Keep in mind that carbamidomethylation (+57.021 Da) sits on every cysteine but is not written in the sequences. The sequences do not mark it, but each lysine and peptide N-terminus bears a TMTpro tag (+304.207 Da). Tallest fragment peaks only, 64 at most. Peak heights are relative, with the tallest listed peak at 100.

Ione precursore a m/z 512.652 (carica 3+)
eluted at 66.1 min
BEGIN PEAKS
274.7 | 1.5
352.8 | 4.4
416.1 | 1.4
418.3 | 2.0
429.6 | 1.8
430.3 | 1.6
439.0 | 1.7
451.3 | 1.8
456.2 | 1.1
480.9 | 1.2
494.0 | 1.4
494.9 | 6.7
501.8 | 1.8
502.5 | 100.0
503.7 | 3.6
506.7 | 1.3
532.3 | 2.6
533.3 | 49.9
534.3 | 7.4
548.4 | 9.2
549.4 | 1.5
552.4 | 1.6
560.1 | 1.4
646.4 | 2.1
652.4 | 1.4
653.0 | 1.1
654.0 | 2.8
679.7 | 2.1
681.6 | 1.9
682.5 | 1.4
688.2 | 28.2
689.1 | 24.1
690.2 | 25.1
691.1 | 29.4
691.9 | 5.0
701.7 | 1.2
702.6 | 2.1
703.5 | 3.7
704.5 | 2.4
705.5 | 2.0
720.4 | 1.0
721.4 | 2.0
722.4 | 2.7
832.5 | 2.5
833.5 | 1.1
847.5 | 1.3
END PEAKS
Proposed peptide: LDLGERPK
Certainty: secure
Other candidates: n/a
Modifications: only the fixed ones; Molecular formula: C56[13C]14H120N14[15N]4O19; Calculated mass: 1534.9328 Da; Share of listed intensity explained: 50%; Protein's organism: Rattus norvegicus; Precursor neutral mass: 1534.934 Da
Peaks accounted for: 502.5 [y6++], 533.3 [b2], 548.4 [y2], 494.9 [b6++], 703.5 [b4], 832.5 [b5], 646.4 [b3], 418.3 [b1], 549.4 [y2 isotope]

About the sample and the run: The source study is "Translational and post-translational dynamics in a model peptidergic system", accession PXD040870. In terms of species, the sample is from Rattus norvegicus. Experimental condition: strain: Sprague Dawley; material: supraoptic nucleus (neuronal cell bodies); group: treatments mixed within TMT plex: control and 48 h water deprivation; fraction: 12. Cleaved with trypsin. Fragment spectra were generated by CID and measured on Orbitrap Fusion Lumos. Fragments were measured at unit resolution, so match them within 0.5 m/z.